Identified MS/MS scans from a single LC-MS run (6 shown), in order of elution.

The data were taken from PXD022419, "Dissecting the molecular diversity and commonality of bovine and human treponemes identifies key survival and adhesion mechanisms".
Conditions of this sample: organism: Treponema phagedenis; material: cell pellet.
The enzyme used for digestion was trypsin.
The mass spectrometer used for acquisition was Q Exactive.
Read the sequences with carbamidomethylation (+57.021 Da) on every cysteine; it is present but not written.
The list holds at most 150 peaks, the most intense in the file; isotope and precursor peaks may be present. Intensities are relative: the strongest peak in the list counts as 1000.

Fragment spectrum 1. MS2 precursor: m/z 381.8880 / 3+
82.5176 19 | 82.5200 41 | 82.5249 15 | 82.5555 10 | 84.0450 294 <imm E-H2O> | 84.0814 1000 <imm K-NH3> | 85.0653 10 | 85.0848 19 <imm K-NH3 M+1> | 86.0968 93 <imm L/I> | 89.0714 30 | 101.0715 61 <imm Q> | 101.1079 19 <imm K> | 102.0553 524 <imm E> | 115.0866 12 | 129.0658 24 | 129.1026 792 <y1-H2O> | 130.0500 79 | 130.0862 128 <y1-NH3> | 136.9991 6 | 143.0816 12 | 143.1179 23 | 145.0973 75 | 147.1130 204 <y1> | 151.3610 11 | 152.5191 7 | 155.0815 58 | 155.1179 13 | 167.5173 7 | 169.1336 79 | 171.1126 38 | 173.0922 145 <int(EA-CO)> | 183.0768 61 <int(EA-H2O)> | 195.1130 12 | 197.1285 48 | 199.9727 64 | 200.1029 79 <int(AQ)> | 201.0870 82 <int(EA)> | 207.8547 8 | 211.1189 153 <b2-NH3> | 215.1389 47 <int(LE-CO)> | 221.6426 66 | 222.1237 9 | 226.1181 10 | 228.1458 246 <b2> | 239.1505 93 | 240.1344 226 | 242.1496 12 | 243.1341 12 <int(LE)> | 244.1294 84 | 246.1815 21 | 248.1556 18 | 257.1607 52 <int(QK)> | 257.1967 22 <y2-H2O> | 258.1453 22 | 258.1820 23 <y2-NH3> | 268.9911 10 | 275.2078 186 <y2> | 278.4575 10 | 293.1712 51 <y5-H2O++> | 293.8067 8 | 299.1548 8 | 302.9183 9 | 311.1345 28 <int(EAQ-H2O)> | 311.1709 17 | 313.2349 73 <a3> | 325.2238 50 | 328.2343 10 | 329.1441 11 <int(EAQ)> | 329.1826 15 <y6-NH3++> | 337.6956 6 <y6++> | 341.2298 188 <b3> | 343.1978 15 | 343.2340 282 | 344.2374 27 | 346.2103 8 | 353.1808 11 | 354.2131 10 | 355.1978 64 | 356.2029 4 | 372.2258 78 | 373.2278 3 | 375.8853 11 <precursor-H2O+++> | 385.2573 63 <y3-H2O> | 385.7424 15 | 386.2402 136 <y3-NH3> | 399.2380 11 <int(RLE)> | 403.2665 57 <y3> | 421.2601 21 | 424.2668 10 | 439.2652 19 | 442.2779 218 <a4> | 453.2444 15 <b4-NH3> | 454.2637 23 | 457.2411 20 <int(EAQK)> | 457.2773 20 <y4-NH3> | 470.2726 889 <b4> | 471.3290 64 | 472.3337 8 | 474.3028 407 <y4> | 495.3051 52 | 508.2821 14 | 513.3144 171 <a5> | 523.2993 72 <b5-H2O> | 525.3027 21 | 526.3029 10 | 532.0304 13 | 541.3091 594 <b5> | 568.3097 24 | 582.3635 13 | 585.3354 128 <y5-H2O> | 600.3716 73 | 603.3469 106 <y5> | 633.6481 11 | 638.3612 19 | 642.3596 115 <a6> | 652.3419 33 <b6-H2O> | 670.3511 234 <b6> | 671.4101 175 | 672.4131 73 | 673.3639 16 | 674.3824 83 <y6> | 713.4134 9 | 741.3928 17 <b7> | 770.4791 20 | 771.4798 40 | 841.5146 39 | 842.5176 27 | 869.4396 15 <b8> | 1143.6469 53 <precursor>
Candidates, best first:
1. ARLEAEAQKK | 99%
Elemental formula: C48H86N16O16
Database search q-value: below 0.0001
Source protein: FTR1 family iron permease (FUT82_07540, A0A0B7H0Z9)
Likely interfering peptide: KTAAVAEKPVK/3 at m/z 381.24, with y2 246.1815, y3 343.2340, b4 372.2258, y4 471.3290, y5 600.3716, y6 671.4101, y7 770.4791, y8 841.5146

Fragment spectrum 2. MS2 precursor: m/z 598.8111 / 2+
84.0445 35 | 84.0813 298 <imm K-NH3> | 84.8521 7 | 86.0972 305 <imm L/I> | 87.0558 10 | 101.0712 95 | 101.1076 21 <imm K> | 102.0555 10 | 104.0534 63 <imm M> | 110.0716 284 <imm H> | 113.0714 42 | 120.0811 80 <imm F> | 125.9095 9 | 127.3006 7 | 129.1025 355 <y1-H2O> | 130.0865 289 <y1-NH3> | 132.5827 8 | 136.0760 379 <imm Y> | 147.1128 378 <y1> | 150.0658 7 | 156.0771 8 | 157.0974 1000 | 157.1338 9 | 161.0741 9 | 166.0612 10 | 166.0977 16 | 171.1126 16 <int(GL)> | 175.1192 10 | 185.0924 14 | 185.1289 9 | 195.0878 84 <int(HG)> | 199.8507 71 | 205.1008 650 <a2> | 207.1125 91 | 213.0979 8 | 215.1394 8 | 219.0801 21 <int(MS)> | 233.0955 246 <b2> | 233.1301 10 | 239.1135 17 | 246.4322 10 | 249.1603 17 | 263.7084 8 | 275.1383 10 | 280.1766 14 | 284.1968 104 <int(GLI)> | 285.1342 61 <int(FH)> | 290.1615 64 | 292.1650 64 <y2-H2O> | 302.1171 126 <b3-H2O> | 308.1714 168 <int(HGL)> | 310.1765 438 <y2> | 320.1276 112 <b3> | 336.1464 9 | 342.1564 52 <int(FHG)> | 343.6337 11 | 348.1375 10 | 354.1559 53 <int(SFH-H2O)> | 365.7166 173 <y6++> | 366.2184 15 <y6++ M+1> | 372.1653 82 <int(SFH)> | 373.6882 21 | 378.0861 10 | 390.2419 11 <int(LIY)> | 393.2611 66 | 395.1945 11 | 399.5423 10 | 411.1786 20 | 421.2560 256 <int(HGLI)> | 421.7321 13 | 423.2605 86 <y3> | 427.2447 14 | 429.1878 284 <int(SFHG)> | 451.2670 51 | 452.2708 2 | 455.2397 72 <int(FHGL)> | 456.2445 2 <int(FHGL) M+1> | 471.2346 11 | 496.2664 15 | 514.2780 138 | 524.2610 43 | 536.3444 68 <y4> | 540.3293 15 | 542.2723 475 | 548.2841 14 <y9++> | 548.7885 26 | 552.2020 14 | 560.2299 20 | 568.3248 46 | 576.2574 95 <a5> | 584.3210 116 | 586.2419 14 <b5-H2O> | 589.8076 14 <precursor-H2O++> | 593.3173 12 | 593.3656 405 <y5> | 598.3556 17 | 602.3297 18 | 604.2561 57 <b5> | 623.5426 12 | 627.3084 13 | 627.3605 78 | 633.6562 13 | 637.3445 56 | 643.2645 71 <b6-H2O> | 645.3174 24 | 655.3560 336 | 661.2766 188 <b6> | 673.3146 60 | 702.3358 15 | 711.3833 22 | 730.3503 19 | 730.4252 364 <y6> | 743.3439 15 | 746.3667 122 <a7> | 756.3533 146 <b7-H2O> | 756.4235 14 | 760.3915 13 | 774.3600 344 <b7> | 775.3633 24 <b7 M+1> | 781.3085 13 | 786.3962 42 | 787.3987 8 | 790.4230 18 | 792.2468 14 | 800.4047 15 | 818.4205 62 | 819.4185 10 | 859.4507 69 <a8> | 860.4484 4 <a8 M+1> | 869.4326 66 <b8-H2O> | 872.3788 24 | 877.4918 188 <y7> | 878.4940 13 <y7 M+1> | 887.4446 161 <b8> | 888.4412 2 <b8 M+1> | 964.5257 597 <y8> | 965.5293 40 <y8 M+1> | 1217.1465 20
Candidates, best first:
1. TMSFHGLIYK | 99%
Elemental formula: C56H85N13O14S
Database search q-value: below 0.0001

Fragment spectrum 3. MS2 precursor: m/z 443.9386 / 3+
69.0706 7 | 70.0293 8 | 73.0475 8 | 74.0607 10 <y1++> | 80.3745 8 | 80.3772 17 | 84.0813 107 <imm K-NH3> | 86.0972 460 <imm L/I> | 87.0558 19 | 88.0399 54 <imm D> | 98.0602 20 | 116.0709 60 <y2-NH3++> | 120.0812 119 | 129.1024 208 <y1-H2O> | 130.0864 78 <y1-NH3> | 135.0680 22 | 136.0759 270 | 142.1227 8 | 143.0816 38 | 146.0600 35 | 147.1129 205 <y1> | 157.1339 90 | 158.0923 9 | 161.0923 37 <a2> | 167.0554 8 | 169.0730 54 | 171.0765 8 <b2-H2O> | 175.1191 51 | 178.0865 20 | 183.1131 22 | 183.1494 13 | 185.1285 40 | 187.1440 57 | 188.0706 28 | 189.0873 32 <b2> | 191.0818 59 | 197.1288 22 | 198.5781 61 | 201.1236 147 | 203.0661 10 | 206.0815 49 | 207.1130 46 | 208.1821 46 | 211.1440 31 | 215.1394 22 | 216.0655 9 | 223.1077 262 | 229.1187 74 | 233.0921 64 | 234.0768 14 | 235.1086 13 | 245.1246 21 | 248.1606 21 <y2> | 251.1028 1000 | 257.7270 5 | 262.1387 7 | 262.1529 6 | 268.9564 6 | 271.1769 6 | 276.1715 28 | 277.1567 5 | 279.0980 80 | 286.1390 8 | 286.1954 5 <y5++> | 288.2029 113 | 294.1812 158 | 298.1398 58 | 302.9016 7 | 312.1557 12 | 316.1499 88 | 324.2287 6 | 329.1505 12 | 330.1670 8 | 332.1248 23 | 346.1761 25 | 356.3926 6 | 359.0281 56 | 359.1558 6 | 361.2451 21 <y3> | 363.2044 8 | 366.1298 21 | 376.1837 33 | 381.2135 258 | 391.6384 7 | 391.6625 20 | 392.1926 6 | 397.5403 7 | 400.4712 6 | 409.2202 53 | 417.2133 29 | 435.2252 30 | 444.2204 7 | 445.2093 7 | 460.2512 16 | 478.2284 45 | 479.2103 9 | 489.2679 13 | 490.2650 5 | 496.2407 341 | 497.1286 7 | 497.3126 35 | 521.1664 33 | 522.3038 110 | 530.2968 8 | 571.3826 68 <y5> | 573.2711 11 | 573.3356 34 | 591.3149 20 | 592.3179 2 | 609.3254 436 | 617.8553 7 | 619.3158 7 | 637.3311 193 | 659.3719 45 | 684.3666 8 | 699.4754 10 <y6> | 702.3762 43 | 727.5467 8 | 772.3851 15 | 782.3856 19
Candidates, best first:
1. STLTDLKPILTK | 90%
Elemental formula: C60H108N14O19
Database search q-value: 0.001
Source protein: Methyl-accepting chemotaxis protein (FUT82_16140, A0A0B7GWI5)
Likely interfering peptide: SYDIFSR/2 at m/z 444.22, with y1 175.1191, b2 251.1028, y2 262.1529, b3 366.1298, y3 409.2202, y4 522.3038, y5 637.3311

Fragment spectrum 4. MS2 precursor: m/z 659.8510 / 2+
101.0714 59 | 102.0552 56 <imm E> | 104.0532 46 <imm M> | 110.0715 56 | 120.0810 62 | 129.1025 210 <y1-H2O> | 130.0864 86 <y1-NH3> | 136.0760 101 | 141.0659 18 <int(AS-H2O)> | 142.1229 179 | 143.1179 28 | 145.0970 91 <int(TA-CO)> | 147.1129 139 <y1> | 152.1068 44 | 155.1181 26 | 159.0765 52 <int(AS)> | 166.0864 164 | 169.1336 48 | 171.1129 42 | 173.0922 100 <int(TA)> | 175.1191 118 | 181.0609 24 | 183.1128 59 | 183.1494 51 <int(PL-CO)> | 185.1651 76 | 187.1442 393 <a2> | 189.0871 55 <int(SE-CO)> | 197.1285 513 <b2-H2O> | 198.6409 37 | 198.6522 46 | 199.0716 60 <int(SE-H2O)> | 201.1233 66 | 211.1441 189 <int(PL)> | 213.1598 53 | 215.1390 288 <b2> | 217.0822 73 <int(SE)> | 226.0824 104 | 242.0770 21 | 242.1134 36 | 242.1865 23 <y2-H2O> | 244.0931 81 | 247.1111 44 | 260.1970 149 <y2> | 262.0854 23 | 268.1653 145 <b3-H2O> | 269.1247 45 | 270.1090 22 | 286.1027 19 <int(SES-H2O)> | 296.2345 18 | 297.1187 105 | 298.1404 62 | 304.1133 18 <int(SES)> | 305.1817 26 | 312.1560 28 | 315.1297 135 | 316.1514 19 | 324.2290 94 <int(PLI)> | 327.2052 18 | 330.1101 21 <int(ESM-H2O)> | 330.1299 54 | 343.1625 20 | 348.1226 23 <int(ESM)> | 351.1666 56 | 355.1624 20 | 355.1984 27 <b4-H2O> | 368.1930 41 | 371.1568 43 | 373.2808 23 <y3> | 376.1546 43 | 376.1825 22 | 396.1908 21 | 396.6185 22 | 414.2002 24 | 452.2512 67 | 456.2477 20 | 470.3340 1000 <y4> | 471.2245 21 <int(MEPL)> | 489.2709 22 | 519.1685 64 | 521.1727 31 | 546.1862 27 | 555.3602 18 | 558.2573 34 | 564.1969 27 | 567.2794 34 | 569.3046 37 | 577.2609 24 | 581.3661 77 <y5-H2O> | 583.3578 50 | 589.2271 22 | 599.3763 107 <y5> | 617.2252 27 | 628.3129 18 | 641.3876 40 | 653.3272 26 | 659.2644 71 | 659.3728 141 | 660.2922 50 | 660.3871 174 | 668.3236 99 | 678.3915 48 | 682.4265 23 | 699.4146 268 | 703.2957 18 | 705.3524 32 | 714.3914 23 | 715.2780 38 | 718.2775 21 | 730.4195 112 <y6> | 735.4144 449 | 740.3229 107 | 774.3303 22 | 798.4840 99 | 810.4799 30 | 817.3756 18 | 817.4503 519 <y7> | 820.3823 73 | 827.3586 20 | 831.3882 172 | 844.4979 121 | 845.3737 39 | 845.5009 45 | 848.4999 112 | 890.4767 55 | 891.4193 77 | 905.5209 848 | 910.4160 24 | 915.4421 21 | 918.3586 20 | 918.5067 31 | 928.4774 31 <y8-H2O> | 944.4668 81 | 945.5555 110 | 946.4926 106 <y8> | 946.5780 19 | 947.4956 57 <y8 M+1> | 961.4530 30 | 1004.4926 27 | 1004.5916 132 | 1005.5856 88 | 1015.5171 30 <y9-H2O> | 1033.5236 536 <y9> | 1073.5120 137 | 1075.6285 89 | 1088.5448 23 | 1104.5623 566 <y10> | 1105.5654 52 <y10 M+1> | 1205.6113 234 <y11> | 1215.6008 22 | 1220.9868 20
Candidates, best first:
1. ITASESMEPLIK | 99%
Elemental formula: C57H99N13O20S
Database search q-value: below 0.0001
Source protein: Pyrroline-5-carboxylate reductase (proC, A0AAF1DBA4)
Likely interfering peptide: DSILADSNLSER/2 at m/z 660.33, with y1 175.1191, b3 316.1514, y6 705.3524, y7 820.3823, y8 891.4193

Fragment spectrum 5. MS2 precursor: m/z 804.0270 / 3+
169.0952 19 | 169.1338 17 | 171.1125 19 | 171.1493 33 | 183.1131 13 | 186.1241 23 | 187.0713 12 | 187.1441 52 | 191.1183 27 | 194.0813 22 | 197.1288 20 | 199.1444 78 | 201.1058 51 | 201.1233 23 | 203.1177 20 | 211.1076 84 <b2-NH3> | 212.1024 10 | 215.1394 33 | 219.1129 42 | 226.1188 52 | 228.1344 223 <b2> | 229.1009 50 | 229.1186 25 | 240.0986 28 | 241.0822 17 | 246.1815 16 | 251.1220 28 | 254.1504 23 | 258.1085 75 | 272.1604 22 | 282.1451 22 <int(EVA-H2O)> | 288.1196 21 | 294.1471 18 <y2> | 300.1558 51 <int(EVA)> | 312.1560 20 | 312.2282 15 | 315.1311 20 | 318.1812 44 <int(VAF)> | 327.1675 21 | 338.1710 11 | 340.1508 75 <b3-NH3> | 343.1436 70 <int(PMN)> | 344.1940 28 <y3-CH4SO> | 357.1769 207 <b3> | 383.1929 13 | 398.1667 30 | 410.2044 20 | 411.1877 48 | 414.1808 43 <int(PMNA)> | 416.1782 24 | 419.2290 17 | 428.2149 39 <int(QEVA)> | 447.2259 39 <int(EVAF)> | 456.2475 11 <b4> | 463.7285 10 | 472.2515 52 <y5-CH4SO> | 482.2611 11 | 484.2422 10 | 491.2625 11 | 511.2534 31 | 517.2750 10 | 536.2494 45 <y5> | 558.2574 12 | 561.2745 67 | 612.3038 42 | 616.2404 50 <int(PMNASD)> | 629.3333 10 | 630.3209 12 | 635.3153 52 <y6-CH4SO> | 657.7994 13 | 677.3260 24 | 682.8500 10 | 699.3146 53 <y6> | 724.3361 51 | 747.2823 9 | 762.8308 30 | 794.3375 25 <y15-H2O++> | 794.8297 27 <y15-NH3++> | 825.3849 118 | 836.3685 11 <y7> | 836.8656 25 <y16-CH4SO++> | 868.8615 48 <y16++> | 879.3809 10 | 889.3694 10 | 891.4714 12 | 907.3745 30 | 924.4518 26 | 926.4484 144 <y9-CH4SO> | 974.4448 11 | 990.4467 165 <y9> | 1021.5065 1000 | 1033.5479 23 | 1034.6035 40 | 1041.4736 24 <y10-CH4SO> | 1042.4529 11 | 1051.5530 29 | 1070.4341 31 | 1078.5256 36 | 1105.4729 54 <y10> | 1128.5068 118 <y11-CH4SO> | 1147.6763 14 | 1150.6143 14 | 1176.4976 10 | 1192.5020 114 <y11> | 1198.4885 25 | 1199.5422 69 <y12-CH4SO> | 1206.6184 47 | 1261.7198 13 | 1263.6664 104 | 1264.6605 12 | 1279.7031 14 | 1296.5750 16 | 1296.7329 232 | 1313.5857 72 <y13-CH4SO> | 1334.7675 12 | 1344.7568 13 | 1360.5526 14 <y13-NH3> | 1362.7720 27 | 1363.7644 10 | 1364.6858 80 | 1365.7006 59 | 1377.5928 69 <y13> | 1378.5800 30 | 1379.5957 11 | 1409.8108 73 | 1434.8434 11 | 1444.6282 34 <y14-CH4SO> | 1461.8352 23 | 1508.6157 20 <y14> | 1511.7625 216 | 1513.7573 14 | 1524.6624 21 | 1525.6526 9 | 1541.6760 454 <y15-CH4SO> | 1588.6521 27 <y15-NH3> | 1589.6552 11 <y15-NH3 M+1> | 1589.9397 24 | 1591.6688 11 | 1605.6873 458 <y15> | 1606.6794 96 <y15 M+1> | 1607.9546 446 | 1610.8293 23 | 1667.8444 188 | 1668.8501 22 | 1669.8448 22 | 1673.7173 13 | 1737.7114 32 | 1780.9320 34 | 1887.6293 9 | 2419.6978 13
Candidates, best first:
1. VQEVAFMPMNASDGPHYGANM[Oxidation]K | 95%
Elemental formula: C103H156N28O33S3
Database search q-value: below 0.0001
Source protein: 34 kDa membrane antigen (tpd, A0A0B7H054)
Likely interfering peptide: VVLPGIRPSDLNTVK/2 at m/z 804.48, with b2 199.1444, y2 246.1815, b3 312.2282, b10 1034.6035, b11 1147.6763, b12 1261.7198, y12 1296.7329, b13 1362.7720, y13 1409.8108, b14 1461.8352

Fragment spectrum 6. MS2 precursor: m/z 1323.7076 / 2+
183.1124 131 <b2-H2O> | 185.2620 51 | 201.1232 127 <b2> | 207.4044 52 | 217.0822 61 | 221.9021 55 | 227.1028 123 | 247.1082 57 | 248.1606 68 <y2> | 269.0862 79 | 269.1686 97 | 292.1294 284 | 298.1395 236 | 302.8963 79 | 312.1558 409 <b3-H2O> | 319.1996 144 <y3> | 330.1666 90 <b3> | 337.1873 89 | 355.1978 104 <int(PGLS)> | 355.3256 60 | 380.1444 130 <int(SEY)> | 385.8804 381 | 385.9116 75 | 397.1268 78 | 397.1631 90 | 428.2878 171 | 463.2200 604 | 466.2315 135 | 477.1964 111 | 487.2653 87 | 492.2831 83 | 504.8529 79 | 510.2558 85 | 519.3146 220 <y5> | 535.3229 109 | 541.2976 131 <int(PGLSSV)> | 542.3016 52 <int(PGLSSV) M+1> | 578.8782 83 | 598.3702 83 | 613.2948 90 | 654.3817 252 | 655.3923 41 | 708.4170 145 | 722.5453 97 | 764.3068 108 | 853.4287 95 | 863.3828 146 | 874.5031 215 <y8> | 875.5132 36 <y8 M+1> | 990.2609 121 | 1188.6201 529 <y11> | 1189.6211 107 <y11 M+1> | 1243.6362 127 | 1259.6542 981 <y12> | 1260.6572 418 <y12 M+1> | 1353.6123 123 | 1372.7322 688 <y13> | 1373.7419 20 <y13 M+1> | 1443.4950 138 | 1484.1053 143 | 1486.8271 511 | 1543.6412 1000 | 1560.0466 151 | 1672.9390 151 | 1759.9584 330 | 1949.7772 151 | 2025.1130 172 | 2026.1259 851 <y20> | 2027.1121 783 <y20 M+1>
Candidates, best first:
1. LSEYQPGLSSVLIANAENLQSLATK | 90%
Elemental formula: C116H192N30O40
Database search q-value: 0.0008